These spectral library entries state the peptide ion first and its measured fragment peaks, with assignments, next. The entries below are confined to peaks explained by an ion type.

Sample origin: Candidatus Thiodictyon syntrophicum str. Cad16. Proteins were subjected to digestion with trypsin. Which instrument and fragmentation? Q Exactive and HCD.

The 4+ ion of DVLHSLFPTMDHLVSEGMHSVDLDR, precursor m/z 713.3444
120.08,39[imm. F] 173.13,13[internal SL-CO]
175.12,58[y1] 187.11,49[a2]
197.10,7[internal HS-CO] 201.12,10[internal SL]
215.10,41[b2] 223.16,9[internal LH-CO]
225.10,24[internal HS] 229.12,10[internal DL]
251.15,36[internal LH] 253.09,8[internal DH]
338.18,9[internal LHS] 403.23,35[y3]
412.20,24[y7-H2O^2+] 421.21,31[y7^2+]
437.25,13[a4] 465.25,40[b4]
515.24,9[y9^2+] 518.26,25[y4]
532.26,7[y14^3+] 532.59,11[y14^3+ M+1]
552.28,15[b5] 617.32,37[y5]
623.28,14[y11^2+] 631.55,14[y22^4+]
631.80,29[y22^4+ M+1] 665.36,12[b6]
672.81,31[y12^2+] 680.31,36[y18^3+]
680.65,54[y18^3+ M+1] 697.33,9[b12^2+]
704.36,100[y6] 709.09,23[prec-NH3^4+]
812.43,14[b7] 841.42,34[y7]
855.40,7[y15^2+] 939.95,8[b17^2+]
940.46,12[b17^2+ M+1] 992.52,9[b9-H2O]
1029.47,11[y9] 1245.55,11[y11]
1344.62,14[y12]
Certainty: 99%

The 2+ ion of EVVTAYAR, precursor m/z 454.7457
136.08,4[imm. Y] 158.09,3[y1-NH3]
175.12,16[y1] 201.12,67[a2]
207.11,3[internal AY-CO] 211.11,4[b2-H2O]
229.12,16[b2] 229.13,2[y2-NH3]
235.11,3[internal AY] 246.16,5[y2]
310.18,4[b3-H2O] 336.15,2[internal TAY]
392.19,4[y3-NH3] 409.22,25[y3]
411.22,8[b4-H2O] 480.26,41[y4]
581.30,100[y5] 680.37,65[y6]
Certainty: 99%

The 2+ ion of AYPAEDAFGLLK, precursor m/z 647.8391
120.08,16[imm. F] 129.10,5[y1-H2O]
130.09,5[y1-NH3] 136.08,56[imm. Y]
141.10,33[internal PA-CO] 143.12,4[internal GL-CO]
147.11,18[y1] 169.10,27[internal PA]
171.11,7[internal GL] 207.11,95[a2]
219.11,4[internal AF] 235.11,70[b2]
260.20,4[y2] 284.20,15[internal GLL]
298.14,16[internal PAE] 332.16,5[b3]
413.17,6[internal PAED] 430.30,6[y4]
530.79,100[y10^2+] 577.37,13[y5]
763.43,20[y7] 892.48,57[y8]
963.51,50[y9] 1060.57,49[y10]
Certainty: 99%

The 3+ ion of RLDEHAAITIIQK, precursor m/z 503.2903
129.10,14[y1-H2O] 130.09,15[y1-NH3]
147.11,10[y1] 157.13,7[internal AI-CO]
185.13,10[internal AI] 257.16,6[y2-H2O]
258.14,29[y2-NH3] 275.17,11[y2]
326.16,100[b5^2+] 361.68,46[b6^2+]
385.22,38[b3] 388.26,16[y3]
397.20,95[b7^2+] 453.74,32[b8^2+]
495.26,99[b9-H2O^2+] 514.26,58[b4]
651.32,15[b5] 786.51,12[y7]
Certainty: 99%